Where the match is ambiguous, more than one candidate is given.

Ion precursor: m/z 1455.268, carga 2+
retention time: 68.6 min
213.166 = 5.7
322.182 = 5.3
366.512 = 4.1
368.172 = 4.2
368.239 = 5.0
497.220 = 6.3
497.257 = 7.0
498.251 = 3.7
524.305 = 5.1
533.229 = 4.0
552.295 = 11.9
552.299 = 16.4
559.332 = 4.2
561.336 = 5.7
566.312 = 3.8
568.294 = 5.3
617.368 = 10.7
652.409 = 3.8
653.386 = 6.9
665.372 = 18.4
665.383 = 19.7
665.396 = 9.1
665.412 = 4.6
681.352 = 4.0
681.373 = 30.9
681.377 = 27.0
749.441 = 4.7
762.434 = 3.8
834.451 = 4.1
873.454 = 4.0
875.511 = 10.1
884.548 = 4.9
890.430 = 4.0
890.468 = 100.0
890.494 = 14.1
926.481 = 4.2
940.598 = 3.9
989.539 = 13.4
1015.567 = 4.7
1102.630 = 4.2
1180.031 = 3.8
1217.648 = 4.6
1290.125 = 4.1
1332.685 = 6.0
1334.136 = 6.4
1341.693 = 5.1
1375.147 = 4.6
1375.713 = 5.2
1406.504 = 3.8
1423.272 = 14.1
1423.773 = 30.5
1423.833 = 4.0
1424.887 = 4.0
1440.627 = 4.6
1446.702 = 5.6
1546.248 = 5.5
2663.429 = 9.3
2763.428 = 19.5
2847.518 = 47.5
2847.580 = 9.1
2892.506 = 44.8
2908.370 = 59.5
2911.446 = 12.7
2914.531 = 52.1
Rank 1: VMHIALPIGNDLLM[Oxidation]ASDIVPSFGQNLK
Estimated confidence: 0.90
Modified residues: oxidation on M14 | Monoisotopic mass: 2908.5191 Da | Share of listed intensity explained: 31% | Observed mass: 2908.521 Da | Stretches of unproven order: V1-H3, I4-A5, G9-M14, A15-S16, P20-L26
Annotated peaks: 890.468 -> y8, 1423.773 -> parent-CH4SO(2+) isotope, 665.383 -> b6, 2763.428 -> b26, 1423.272 -> parent-CH4SO(2+), 989.539 -> y9, 552.295 -> b5, 875.511 -> b8, 1375.713 -> y13, 1217.648 -> y11, 1102.630 -> y10, 368.172 -> b3, 873.454 -> y8-NH3, 762.434 -> b7

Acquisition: The sample was taken from Chryseobacterium nematophagum. Conditions of this sample: material: culture supernatant (secreted proteins); time: overnight culture; extract: TCA precipitation. Cleaved with trypsin. Instrument of acquisition: timsTOF HT.